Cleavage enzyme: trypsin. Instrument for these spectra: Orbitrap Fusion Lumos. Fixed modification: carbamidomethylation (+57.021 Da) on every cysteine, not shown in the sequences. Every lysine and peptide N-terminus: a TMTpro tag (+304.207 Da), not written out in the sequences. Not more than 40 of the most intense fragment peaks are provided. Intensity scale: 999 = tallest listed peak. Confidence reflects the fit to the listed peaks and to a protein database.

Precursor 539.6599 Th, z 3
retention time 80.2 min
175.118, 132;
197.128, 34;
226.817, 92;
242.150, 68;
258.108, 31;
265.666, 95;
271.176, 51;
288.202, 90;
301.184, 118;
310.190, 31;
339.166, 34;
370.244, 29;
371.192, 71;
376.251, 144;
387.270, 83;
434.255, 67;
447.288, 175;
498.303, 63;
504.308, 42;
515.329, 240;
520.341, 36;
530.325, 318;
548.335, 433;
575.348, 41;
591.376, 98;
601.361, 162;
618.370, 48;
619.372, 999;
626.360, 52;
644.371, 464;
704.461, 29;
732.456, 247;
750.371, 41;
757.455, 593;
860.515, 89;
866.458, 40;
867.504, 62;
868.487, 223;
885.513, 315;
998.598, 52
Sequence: AATALQLEQVLR
Match confidence: confident
Also possible: nothing close
PTMs: only the fixed ones
Formula: C65[13C]7H126N18[15N]2O21
Calculated monoisotopic mass: 1615.9582 Da
Share of listed intensity explained: 90%
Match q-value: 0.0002
Observed mass: 1615.958 Da
Order not shown by the fragments: none
Assigned peaks:
175.118, 132 [y1];
197.128, 34 [n/a];
226.817, 92 [n/a];
242.150, 68 [internal LQ];
258.108, 31 [internal EQ];
265.666, 95 [n/a];
271.176, 51 [y2-NH3];
288.202, 90 [y2];
301.184, 118 [n/a];
310.190, 31 [n/a];
339.166, 34 [n/a];
370.244, 29 [y3-NH3];
371.192, 71 [internal QLE];
376.251, 144 [b1];
387.270, 83 [y3];
434.255, 67 [y7-H2O²⁺];
447.288, 175 [b2];
498.303, 63 [y4-NH3];
504.308, 42 [n/a];
515.329, 240 [y4];
520.341, 36 [a3];
530.325, 318 [b3-H2O];
548.335, 433 [b3];
575.348, 41 [n/a];
591.376, 98 [a4];
601.361, 162 [b4-H2O];
618.370, 48 [n/a];
619.372, 999 [b4];
626.360, 52 [y5-H2O];
644.371, 464 [y5];
704.461, 29 [a5];
732.456, 247 [b5];
750.371, 41 [n/a];
757.455, 593 [y6];
860.515, 89 [b6];
866.458, 40 [n/a];
867.504, 62 [y7-H2O];
868.487, 223 [y7-NH3];
885.513, 315 [y7];
998.598, 52 [y8]